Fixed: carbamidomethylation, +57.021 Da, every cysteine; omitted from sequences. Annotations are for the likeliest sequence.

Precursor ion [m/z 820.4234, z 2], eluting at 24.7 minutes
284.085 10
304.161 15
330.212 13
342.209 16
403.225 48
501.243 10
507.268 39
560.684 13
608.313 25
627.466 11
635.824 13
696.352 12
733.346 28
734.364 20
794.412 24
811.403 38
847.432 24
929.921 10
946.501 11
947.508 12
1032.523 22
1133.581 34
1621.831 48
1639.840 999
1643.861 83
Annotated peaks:
| m/z | ion |
|---|---|
| 304.161 | y2 +ER |
| 403.225 | y3 +V |
| 733.346 | y7 |
| 1032.523 | y10 +SVL |
| 1133.581 | y11 +T |
| 635.824 | y12(2+) +H |
| 507.268 | b5 |
| 608.313 | b6 +T |
| 794.412 | b8 +SV |
| 946.501 | b10-H2O |
| 947.508 | b10-NH3 |
| 811.403 | parent-H2O(2+) |
| 1639.840 | parent |
Suggested sequence: GQLAHTSVLGSADVER, probability 0.90
Modified residues: none
Elemental formula: C68H114N22O25
Calculated mass: 1638.8325 Da
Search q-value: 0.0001
Residues the ladder does not order: G1-A4, S7-V8, G10-D13, E15-R16

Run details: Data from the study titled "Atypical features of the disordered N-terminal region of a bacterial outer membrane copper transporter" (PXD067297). Species: Caulobacter vibrioides NA1000. Recorded for this sample: strain: NA1000; medium: PYE. The protease here was trypsin. Mass spectrometer used: timsTOF Pro.